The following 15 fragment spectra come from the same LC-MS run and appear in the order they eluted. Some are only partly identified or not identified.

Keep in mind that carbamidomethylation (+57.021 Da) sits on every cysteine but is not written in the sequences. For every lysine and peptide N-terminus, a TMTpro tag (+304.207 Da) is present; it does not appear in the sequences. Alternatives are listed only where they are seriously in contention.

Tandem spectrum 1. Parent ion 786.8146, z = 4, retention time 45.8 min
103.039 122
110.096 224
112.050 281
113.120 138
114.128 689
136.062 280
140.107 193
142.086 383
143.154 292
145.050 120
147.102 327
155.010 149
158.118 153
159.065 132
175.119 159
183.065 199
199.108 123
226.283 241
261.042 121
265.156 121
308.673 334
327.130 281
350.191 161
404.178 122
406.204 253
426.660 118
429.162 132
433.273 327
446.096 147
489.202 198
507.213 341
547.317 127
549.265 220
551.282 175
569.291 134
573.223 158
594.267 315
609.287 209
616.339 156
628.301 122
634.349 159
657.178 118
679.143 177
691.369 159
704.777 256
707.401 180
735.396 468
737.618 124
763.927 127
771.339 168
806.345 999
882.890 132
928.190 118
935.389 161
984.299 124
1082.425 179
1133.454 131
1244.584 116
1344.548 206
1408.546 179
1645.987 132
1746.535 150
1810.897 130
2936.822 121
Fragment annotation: 175.119 y1, 406.204 y4, 594.267 y6, 806.345 y8, 935.389 y9, 1082.425 y10, 1408.546 y13, 704.777 y13^2, 433.273 b1, 547.317 b2, 634.349 b3, 735.396 b4, 1133.454 y11-64, 1344.548 y13-64, 616.339 b3-18, 707.401 a4, 327.130 internal PND, 429.162 internal PESD, 446.096 internal SDY(+79.97)
Rank 1: QNSTPESDY(+79.97)DNTPNDM(+15.99)EPDGMGSSR, leaning / QNSTPESDYDNT(+79.97)PNDM(+15.99)EPDGMGSSR, doubtful
These differ only in where the modification sits.
Source protein: ARF GTPase-activating protein GIT2 (GIT2, Q14161); Location: 584-608

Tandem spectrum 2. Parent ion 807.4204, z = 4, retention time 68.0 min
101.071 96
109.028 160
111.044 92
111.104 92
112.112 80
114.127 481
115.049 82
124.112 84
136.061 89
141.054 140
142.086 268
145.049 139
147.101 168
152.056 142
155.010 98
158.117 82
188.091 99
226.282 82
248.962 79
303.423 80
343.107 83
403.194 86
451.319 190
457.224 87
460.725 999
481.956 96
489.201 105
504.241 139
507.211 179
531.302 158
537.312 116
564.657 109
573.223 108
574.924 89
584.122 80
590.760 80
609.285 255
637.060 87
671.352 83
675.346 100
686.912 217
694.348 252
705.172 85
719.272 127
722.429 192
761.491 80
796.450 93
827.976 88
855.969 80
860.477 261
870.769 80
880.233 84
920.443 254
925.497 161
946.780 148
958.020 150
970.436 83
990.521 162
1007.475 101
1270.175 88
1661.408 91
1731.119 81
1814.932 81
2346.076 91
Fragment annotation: 451.319 y1, 694.348 y2, 920.443 y4, 460.725 y4^2, 1007.475 y5, 504.241 y5^2, 686.912 b6^2, 722.429 b7^2, 481.956 b7^3, 925.497 b10^2, 403.194 y3-18^2, 101.071 Imm-Q
Rank 1: KHQELQAM(+15.99)QMELQSPEY(+79.97)K, tentative / KHQELQAMQM(+15.99)ELQSPEY(+79.97)K, tentative
These differ only in where the modification sits.
Source protein: ALK tyrosine kinase receptor (ALK, Q9UM73); Location: 1062-1079

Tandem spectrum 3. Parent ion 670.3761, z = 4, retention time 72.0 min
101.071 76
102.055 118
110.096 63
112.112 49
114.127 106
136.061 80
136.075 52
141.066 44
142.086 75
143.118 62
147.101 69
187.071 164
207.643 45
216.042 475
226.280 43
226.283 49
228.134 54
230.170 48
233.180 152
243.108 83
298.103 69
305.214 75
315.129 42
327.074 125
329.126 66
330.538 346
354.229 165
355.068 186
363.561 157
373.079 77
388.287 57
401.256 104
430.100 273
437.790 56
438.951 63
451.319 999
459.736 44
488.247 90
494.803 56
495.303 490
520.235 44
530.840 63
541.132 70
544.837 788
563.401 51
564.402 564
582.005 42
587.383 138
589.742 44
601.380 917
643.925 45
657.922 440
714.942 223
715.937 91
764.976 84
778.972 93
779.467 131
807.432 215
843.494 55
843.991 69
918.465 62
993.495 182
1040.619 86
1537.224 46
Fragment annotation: 451.319 y1, 564.402 y2, 807.432 y3, 993.495 y5, 437.790 b2^2, 495.303 b3^2, 330.538 b3^3, 544.837 b4^2, 363.561 b4^3, 601.380 b5^2, 401.256 b5^3, 657.922 b6^2, 438.951 b6^3, 714.942 b7^2, 778.972 b8^2, 843.494 b9^2, 918.465 y4-18, 459.736 y4-18^2, 488.247 y5-18^2, 187.071 internal EG, 228.134 internal IN, 243.108 internal NQ, 315.129 internal QEG, 355.068 internal EY(+79.97)-18, 373.079 internal EY(+79.97), 430.100 internal GEY(+79.97), 101.071 Imm-Q, 102.055 Imm-E, 136.075 Imm-Y, 216.042 Imm-Y(ph), 305.214 tag ion, 779.467 b8^2 iso1, 843.991 b9^2 iso1
Rank 1: HKDVIINQEGEY(+79.97)IK, confident
Calculated monoisotopic mass: 2677.4662 Da; Bond coverage: 11 of 13; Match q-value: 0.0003; Source protein: Echinoderm microtubule-associated protein-like 4 (EML4, Q9HC35); Location: 215-228

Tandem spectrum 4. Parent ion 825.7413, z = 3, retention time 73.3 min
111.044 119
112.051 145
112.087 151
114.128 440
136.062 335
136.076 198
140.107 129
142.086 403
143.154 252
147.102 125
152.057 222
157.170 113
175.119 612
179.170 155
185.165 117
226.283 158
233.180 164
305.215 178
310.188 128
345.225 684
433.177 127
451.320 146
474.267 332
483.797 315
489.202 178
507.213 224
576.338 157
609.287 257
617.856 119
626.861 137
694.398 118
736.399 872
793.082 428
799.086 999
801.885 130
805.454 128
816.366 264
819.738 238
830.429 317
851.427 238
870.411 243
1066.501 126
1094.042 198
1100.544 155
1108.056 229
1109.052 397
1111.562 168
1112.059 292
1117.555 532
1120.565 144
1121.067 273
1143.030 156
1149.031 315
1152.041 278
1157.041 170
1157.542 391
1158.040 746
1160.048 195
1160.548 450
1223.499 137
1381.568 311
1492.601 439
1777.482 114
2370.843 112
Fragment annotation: 175.119 y1, 345.225 y3, 474.267 y4, 736.399 y6, 851.427 y7, 1223.499 y9, 1381.568 y11, 483.797 b3^2, 576.338 b5^2, 626.861 b6^2, 870.411 b9^2, 1492.601 y12-17, 617.856 b6-18^2, 793.082 prec-98^3, 819.738 prec-18^3, 112.087 Imm-R-17, 136.076 Imm-Y, 305.215 tag ion
Rank 1: NKDQGTY(+79.97)EDYVEGLR, confident
Calculated monoisotopic mass: 2474.1976 Da; Bond coverage: 9 of 14; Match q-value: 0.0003; Source protein: Myosin light polypeptide 6 (MYL6, P60660); Location: 80-94

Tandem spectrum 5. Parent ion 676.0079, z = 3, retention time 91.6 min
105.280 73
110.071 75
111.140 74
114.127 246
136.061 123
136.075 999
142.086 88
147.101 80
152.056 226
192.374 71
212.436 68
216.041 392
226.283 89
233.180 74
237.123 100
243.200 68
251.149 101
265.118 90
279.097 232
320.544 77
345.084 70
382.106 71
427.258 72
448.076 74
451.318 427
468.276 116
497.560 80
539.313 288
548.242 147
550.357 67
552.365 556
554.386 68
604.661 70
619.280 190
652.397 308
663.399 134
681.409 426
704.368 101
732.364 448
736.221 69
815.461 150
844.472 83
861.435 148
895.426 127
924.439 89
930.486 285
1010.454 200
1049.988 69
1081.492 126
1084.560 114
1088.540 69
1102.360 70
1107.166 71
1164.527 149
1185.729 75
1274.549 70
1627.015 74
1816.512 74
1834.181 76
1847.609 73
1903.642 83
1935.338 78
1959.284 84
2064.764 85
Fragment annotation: 451.318 y1, 552.365 y2, 681.409 y3, 844.472 y4, 704.368 y9^2, 548.242 b1, 619.280 b2, 732.364 b3, 895.426 b4, 1010.454 b5, 1081.492 b6, 663.399 y3-18, 1164.527 b7-18, 237.123 internal TY-28, 265.118 internal TY, 279.097 internal YD, 136.075 Imm-Y, 216.041 Imm-Y(ph)
Rank 1: Y(+79.97)ALYDATYETK, fairly confident
Calculated monoisotopic mass: 2024.9993 Da; Bond coverage: 10 of 10; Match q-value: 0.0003

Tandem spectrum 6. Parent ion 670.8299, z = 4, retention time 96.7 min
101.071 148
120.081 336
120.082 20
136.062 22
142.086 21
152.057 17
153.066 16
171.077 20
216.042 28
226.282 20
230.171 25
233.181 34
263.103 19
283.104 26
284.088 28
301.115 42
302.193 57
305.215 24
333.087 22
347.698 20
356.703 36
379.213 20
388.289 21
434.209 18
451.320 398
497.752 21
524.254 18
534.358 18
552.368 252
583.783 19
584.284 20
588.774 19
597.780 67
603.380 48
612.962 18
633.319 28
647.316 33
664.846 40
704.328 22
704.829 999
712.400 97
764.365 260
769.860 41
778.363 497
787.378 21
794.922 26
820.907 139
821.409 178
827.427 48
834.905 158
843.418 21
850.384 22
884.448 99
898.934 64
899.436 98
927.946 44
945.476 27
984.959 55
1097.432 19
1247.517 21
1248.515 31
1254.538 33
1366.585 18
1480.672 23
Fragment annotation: 451.320 y1, 552.368 y2, 712.400 y3, 356.703 y3^2, 827.427 y4, 884.448 y5, 434.209 b3^2, 597.780 b6^2, 647.316 b7^2, 704.829 b8^2, 778.363 b9^2, 834.905 b10^2, 898.934 b11^2, 984.959 b13^2, 534.358 y2-18, 347.698 y3-18^2, 497.752 y6-18^2, 850.384 b3-17, 524.254 b5-18^2, 588.774 b6-18^2, 263.103 internal DF, 301.115 internal QGD, 333.087 internal GDC, 101.071 Imm-Q, 120.081 Imm-F, 216.042 Imm-Y(ph), 305.215 tag ion, 899.436 b11^2 iso1
Rank 1: YY(+79.97)RPTEVDFLQGDCTK, leaning / Y(+79.97)YRPTEVDFLQGDCTK, doubtful
These differ only in where the modification sits.
Source protein: GDP-mannose 4,6 dehydratase (GMDS, O60547); Location: 323-338

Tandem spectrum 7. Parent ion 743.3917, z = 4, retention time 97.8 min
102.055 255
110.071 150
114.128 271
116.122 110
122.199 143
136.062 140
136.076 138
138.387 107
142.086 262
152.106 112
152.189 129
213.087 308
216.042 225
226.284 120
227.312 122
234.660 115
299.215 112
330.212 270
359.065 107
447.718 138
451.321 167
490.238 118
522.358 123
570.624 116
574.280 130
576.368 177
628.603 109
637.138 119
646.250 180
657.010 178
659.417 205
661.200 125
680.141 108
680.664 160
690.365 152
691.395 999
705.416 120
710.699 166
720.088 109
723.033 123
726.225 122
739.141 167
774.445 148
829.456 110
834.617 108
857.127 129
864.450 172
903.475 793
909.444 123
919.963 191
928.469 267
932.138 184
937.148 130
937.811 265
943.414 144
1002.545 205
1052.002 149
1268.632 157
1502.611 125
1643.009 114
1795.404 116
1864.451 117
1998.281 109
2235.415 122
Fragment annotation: 451.321 y1, 522.358 y2, 659.417 y3, 330.212 y3^2, 774.445 y4, 928.469 y9^2, 657.010 y10^3, 576.368 b3, 691.395 b4, 903.475 b6, 1002.545 b7, 919.963 y9-17^2, 739.141 prec-17^4, 102.055 Imm-E, 110.071 Imm-H, 136.076 Imm-Y, 216.042 Imm-Y(ph)
Rank 1: LTGDPDVLEYY(+79.97)KNDHAK, tentative / LTGDPDVLEY(+79.97)YKNDHAK, tentative
These differ only in where the modification sits.
Source protein: GRB2-associated-binding protein 1 (GAB1, Q13480); Location: 38-54

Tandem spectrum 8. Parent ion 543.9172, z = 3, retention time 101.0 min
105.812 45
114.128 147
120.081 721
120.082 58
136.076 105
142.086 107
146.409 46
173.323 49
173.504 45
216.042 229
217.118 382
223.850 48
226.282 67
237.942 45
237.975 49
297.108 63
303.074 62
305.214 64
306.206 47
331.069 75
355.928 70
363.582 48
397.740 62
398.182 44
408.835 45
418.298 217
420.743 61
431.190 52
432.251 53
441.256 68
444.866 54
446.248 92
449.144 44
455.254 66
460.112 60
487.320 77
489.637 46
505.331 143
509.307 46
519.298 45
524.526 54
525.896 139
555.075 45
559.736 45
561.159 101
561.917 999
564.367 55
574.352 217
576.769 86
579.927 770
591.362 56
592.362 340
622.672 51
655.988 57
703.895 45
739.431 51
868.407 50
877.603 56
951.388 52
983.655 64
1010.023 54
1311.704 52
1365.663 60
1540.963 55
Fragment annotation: 217.118 y2, 418.298 b1, 505.331 b2, 592.362 b3, 739.431 b4, 487.320 b2-18, 574.352 b3-18, 564.367 a3, 460.112 internal SY(+79.97)E, 561.159 internal TSY(+79.97)E, 120.081 Imm-F, 136.076 Imm-Y, 216.042 Imm-Y(ph), 305.214 tag ion
Rank 1: LSSFTSY(+79.97)ENPT, tentative / LSSFTS(+79.97)YENPT, tentative / LSSFT(+79.97)SYENPT, doubtful
These differ only in where the modification sits.
Source protein: Protein-tyrosine kinase 6 (PTK6, Q13882); Location: 441-451

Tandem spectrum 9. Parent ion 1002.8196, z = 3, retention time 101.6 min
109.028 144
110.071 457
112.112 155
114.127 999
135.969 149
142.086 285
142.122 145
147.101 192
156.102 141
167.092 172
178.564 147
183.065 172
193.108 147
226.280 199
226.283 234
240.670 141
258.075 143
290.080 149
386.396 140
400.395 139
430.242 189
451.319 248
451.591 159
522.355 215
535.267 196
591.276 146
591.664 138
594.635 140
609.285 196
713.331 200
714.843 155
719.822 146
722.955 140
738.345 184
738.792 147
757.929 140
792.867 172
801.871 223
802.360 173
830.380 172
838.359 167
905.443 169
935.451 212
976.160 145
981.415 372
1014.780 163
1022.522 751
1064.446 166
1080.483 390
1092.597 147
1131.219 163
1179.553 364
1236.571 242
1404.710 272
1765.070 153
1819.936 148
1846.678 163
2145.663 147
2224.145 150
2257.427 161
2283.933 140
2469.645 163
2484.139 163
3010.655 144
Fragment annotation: 451.319 y1, 522.355 y2, 1022.522 y6, 1404.710 y10, 535.267 b2, 981.415 b6, 1080.483 b7, 1179.553 b8, 1236.571 b9, 801.871 b12^2, 830.380 b13^2, 935.451 b15^2, 905.443 y14-18^2, 792.867 b12-18^2, 110.071 Imm-H
Rank 1: DDGMEEVVGHTQGPLDGSLY(+79.97)AK, confident
Calculated monoisotopic mass: 3005.4339 Da; Bond coverage: 11 of 21; Source protein: Tensin-1 (TNS1, Q9HBL0); Location: 472-493

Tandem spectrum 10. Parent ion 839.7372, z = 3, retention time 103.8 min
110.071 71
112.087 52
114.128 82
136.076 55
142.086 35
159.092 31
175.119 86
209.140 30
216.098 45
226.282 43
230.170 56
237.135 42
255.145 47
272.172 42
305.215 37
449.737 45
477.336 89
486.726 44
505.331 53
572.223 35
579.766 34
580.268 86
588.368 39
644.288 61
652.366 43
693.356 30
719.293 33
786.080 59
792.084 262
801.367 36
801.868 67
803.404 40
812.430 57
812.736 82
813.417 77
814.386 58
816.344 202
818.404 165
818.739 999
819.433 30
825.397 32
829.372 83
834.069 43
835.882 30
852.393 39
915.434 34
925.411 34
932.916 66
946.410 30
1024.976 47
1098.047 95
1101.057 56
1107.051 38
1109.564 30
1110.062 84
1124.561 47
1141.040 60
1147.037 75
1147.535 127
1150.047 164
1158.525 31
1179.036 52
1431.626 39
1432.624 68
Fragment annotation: 175.119 y1, 272.172 y2, 572.223 y4, 719.293 y5, 816.344 y6, 486.726 y7^2, 1158.525 y8, 579.766 y8^2, 644.288 y9^2, 1431.626 y11, 801.367 y13^2, 505.331 b2, 652.366 b3, 255.145 y2-17, 588.368 b3-64, 477.336 a2, 818.404 prec-64^3, 834.069 prec-17^3, 112.087 Imm-R-17, 136.076 Imm-Y, 159.092 Imm-W, 305.215 tag ion, 801.868 y13^2 iso1, 1432.624 y11 iso1
Rank 1: TVM(+15.99)YTAVGSEWRPFGY(+79.97)PR, confident
Calculated monoisotopic mass: 2516.1884 Da; Bond coverage: 12 of 17; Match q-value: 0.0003; Source protein: Mitochondrial chaperone BCS1 (BCS1L, Q9Y276); Location: 166-183

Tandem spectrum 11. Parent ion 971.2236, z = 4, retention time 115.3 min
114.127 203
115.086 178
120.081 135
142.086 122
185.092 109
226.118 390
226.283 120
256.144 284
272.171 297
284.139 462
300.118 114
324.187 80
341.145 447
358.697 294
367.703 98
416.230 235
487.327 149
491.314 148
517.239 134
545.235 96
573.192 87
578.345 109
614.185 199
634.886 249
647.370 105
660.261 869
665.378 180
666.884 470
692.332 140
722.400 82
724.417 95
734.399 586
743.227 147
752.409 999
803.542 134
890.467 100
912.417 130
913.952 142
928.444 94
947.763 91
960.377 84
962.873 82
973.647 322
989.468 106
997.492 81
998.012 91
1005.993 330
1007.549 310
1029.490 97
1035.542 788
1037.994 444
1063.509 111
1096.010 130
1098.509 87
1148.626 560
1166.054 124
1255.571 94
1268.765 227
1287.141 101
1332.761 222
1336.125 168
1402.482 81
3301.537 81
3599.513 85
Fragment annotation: 272.171 y2, 803.542 y4, 973.647 y6, 487.327 y6^2, 1332.761 y9, 666.884 y9^2, 989.468 y14^2, 1037.994 y15^2, 692.332 y15^3, 491.314 b2, 578.345 b3, 665.378 b4, 752.409 b5, 1035.542 b7, 1148.626 b8, 1268.765 y9-64, 634.886 y9-64^2, 722.400 y10-18^2, 1005.993 y15-64^2, 1029.490 y15-17^2, 647.370 b4-18, 734.399 b5-18, 724.417 a5, 1007.549 a7, 185.092 internal SP, 226.118 internal PQ, 256.144 internal PW-28, 284.139 internal PW, 300.118 internal DPS, 341.145 internal PQD, 545.235 internal PQDGF, 614.185 internal PSDY(+79.97)A, 660.261 internal PQDGFD, 743.227 internal PSDY(+79.97)AE, 120.081 Imm-F
Rank 1: SVSSSPWLPQDGFDPSDY(+79.97)AEPM(+15.99)DAVVKPR, fairly confident
Calculated monoisotopic mass: 3880.8516 Da; Bond coverage: 12 of 28; Source protein: Rho GTPase-activating protein 35 (ARHGAP35, Q9NRY4); Location: 1070-1098

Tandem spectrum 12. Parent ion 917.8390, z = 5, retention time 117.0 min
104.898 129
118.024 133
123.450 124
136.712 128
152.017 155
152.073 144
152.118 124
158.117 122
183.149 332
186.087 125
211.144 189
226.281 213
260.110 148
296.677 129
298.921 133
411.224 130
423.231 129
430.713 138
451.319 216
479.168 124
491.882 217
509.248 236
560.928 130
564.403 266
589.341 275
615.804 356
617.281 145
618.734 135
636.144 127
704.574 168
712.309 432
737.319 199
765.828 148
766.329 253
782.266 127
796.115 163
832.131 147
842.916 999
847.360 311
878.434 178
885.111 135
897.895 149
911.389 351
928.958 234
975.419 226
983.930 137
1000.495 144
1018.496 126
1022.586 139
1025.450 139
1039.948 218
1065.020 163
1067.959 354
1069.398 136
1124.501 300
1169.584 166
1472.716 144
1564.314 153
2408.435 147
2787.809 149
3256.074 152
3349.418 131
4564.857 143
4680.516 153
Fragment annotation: 451.319 y1, 564.403 y2, 842.916 y12^2, 878.434 y13^2, 928.958 y14^2, 1169.584 y19^2, 589.341 b2, 509.248 b6^2, 615.804 b8^2, 737.319 b9^2, 765.828 b10^2, 847.360 b11^2, 911.389 b12^2, 975.419 b13^2, 1067.959 b15^2, 1124.501 b16^2, 183.149 internal LP-28, 186.087 internal QG, 211.144 internal LP, 411.224 internal PLEA, 766.329 b10^2 iso1
Rank 1: HFPCGNVNY(+79.97)GYQQQGLPLEAATAPGAGHY(+79.97)EDTILK, fairly confident
Calculated monoisotopic mass: 4584.1472 Da; Bond coverage: 15 of 34; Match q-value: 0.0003; Source protein: ALK tyrosine kinase receptor (ALK, Q9UM73); Location: 1576-1610

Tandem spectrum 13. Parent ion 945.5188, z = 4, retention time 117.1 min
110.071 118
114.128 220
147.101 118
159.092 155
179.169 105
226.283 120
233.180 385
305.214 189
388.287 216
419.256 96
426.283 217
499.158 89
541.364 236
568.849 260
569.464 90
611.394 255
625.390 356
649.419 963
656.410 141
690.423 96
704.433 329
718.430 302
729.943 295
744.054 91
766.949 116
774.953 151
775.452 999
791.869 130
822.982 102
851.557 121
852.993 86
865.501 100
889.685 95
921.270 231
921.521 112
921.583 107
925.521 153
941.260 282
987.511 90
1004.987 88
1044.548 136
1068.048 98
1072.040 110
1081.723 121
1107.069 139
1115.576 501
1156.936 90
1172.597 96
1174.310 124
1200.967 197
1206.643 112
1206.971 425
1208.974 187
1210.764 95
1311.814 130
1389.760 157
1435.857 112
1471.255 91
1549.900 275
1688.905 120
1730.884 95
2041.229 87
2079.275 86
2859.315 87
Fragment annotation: 649.419 y3, 1081.723 y4, 541.364 y4^2, 1210.764 y5, 1311.814 y6, 656.410 y6^2, 729.943 y7^2, 822.982 y8^2, 1115.576 y13^2, 744.054 y13^3, 1172.597 y14^2, 419.256 b1, 851.557 b2, 426.283 b2^2, 568.849 b5^2, 625.390 b6^2, 1435.857 b7, 718.430 b7^2, 1549.900 b8, 775.452 b8^2, 1068.048 b13^2, 1107.069 y13-17^2, 865.501 b10-18^2, 987.511 b11-17^2, 941.260 prec-17^4, 499.158 internal PTY(+79.97)G, 159.092 Imm-W, 305.214 tag ion
Rank 1: NKPTSLWNPTY(+79.97)GSWFTEKPTK, fairly confident
Calculated monoisotopic mass: 3778.0278 Da; Bond coverage: 12 of 20; Source protein: ALK tyrosine kinase receptor (ALK, Q9UM73); Location: 1497-1517

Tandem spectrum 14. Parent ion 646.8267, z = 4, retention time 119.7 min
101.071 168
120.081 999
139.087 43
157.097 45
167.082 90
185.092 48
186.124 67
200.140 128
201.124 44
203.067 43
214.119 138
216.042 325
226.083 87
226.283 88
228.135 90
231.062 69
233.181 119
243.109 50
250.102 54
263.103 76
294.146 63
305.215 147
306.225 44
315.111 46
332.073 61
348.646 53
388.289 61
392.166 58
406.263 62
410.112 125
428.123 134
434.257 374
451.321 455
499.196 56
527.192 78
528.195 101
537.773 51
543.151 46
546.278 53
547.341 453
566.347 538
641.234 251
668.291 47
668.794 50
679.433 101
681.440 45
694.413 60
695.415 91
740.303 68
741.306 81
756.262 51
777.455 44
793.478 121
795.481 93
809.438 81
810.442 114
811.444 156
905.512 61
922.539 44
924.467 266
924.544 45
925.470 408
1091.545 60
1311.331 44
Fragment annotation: 451.321 y1, 566.347 y2, 679.433 y3, 793.478 y4, 434.257 b1, 547.341 b2, 694.413 b3, 809.438 b4, 924.467 b5, 406.263 a1, 157.097 internal PS-28, 167.082 internal PS-18, 185.092 internal PS, 186.124 internal VN-28, 200.140 internal VQ-28, 203.067 internal DD-28, 214.119 internal VN, 228.135 internal VQ, 231.062 internal DD, 243.109 internal QN, 263.103 internal FD, 410.112 internal PSY(+79.97)-18, 428.123 internal PSY(+79.97), 527.192 internal PSY(+79.97)V, 543.151 internal DPSY(+79.97), 641.234 internal PSY(+79.97)VN, 740.303 internal PSY(+79.97)VNV, 101.071 Imm-Q, 120.081 Imm-F, 216.042 Imm-Y(ph), 305.215 tag ion
Rank 1: ELFDDPSY(+79.97)VNVQNLDK, fairly confident / ELFDDPS(+79.97)YVNVQNLDK, doubtful
These differ only in where the modification sits.
Calculated monoisotopic mass: 2583.2755 Da; Bond coverage: 9 of 15; Source protein: SHC-transforming protein 1 (SHC1, P29353); Location: 420-435

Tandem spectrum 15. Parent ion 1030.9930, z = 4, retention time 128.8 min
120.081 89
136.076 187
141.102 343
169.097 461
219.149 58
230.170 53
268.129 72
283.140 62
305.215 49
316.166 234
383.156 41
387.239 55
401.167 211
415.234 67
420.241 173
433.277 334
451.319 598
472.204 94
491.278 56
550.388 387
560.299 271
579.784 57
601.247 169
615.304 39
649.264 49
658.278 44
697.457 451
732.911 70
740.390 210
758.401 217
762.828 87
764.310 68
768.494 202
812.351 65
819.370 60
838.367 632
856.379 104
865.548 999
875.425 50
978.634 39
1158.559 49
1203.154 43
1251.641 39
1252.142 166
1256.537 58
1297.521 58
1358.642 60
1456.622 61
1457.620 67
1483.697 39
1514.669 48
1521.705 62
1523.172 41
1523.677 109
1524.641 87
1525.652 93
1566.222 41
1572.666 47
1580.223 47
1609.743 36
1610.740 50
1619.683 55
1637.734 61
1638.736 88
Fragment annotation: 451.319 y1, 550.388 y2, 697.457 y3, 768.494 y4, 865.548 y5, 433.277 y5^2, 978.634 y6, 1251.641 y20^2, 420.241 b1, 491.278 b2, 658.278 b3, 856.379 b5, 1256.537 b9, 1456.622 b11, 1619.683 b12, 560.299 b3-98, 758.401 b5-98, 838.367 b5-18, 1158.559 b9-98, 1358.642 b11-98, 1521.705 b12-98, 1523.172 b26-98^2, 141.102 internal PA-28, 169.097 internal PA, 283.140 internal PAN, 316.166 internal PAF, 401.167 internal PSTD, 415.234 internal PAFV, 472.204 internal PSTDA, 601.247 internal PSTDAE, 120.081 Imm-F, 136.076 Imm-Y, 305.215 tag ion, 1457.620 b11 iso1, 1523.677 b26-98^2 iso1
Rank 1: DAS(+79.97)PTPSTDAEYPANGSGADRIY(+79.97)DLNIPAFVK, leaning / DAS(+79.97)PTPSTDAEYPANGS(+79.97)GADRIYDLNIPAFVK, doubtful
These differ only in where the modification sits.
Source protein: Cytoplasmic protein NCK2 (NCK2, O43639); Location: 88-119

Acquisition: The biological source of the sample is Homo sapiens. Experimental condition: material: cultured cancer cells; medium: RPMI-1640 with 10% FBS; extract: phosphotyrosine peptide immunoprecipitation then Fe-NTA enrichment. Cleaved with trypsin. Spectra were acquired by HCD fragmentation; the instrument was Orbitrap Exploris 480.